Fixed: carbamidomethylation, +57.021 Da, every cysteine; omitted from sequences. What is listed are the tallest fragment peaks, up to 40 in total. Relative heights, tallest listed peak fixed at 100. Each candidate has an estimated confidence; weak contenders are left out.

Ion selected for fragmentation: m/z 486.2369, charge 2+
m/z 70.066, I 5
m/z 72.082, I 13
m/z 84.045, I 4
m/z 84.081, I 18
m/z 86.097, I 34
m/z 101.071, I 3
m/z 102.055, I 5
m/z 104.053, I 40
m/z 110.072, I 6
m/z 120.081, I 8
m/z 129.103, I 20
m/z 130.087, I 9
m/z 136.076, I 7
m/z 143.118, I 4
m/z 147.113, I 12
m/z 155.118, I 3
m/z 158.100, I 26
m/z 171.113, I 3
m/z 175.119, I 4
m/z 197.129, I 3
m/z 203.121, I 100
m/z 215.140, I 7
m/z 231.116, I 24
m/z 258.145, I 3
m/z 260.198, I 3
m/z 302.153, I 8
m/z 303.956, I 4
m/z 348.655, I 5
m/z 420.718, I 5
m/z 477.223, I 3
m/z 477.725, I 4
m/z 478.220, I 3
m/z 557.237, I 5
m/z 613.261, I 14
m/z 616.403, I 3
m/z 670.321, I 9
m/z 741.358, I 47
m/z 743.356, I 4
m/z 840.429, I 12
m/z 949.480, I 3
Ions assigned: 147.113 is y1 +K, 557.237 is y4 +MQE[Cation:Na], 670.321 is y5 +L, 741.358 is y6 +A, 840.429 is y7 +V, 420.718 is y7^2, 231.116 is b2 +MV, 302.153 is b3 +A, 129.103 is y1-H2O, 130.087 is y1-NH3, 203.121 is a2, 477.725 is parent-NH3^2, 143.118 is int VA-CO, 171.113 is int VA, 72.082 is immonium V, 84.045 is immonium Q-NH3, 84.081 is immonium K-NH3, 86.097 is immonium L/I, 101.071 is immonium Q, 104.053 is immonium M
Matches:
1. MVALMQEK with a sodium ion in place of a proton (+21.982 Da); the site is not settled [0.90]

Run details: Taxonomy: Mus musculus. The digesting enzyme was trypsin. Note that the data were acquired on Q Exactive HF with HCD fragmentation.